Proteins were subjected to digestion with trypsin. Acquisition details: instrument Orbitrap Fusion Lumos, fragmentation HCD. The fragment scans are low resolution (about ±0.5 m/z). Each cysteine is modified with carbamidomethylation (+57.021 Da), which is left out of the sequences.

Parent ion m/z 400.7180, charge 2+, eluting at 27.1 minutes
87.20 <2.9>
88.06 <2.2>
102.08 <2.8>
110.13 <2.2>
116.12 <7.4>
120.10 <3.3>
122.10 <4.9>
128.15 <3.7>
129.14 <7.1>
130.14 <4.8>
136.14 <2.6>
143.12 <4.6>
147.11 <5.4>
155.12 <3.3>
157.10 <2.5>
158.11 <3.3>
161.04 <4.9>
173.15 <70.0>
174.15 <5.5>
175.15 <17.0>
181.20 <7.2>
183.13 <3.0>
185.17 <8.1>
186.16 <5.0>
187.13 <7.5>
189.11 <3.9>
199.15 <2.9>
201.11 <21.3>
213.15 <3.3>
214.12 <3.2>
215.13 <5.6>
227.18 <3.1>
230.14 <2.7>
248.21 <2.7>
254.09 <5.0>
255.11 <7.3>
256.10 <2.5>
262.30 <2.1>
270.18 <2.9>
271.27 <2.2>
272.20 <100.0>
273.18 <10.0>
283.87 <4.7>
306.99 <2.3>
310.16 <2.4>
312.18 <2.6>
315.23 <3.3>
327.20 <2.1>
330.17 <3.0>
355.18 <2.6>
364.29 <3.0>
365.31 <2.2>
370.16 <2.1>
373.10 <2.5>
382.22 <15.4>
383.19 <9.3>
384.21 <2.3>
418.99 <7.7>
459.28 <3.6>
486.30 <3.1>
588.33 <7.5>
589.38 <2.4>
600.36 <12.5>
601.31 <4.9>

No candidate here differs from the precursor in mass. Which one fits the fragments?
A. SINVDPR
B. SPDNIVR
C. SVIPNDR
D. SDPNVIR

Best fit: A

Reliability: 85%
Assignments:
175.15: y1
272.20: y2
486.30: y4
600.36: y5
201.11: b2
315.23: b3
183.13: b2-H2O
173.15: a2
601.31: y5 iso1